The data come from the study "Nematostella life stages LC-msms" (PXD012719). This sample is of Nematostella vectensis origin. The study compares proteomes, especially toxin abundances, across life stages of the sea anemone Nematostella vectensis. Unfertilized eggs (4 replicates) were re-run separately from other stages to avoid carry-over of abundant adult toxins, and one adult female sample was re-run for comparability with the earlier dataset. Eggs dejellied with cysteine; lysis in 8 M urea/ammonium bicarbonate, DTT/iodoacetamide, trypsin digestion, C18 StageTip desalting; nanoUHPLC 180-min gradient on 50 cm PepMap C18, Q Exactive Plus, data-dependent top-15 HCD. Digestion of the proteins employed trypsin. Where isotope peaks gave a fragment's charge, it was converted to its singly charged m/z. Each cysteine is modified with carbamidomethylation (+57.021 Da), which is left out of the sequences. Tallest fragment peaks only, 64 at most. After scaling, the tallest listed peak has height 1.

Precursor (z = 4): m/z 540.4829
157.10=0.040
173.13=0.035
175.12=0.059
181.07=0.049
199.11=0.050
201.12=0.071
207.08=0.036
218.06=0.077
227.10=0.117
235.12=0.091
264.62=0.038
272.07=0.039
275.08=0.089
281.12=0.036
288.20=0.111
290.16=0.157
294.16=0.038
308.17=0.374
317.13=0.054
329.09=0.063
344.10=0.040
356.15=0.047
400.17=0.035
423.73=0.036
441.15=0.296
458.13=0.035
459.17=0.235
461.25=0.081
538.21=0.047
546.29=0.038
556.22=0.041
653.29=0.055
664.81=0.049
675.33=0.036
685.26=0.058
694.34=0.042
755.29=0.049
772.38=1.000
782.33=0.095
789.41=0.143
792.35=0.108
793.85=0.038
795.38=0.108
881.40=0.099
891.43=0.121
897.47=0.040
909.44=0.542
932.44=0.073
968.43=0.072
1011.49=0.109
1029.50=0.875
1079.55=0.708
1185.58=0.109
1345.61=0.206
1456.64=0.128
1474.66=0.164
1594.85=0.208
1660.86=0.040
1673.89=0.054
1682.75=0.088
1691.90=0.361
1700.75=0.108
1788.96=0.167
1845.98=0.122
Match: CGGPSPEECGVPHTCCVKK
Estimated confidence: high, 99%
Calculated mass: 2157.9064 Da; Share of listed intensity explained: 34%; Backbone bonds with an ion: 11 of 18; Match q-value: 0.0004; From protein: Tetraspanin (NEMVEDRAFT_v1g106390, A7S6C1); Measured neutral mass: 2157.902 Da; Residues the ladder does not order: C1-G2, P4-S5, G10-V11, C15-K19
Assigned peaks: b2 at 218.06; b3 at 275.08; int CGV at 317.13; int PEE at 356.15; b5-H2O at 441.15; b5 at 459.17; b6-H2O at 538.21; b6 at 556.22; b7 at 685.26; y5 at 694.34; y6 at 795.38; y7 at 932.44; y8-H2O at 1011.49; y8 at 1029.50; y10 at 1185.58; y11 at 1345.61; y12-H2O at 1456.64; y12 at 1474.66; y14-H2O at 1682.75; y14 at 1700.75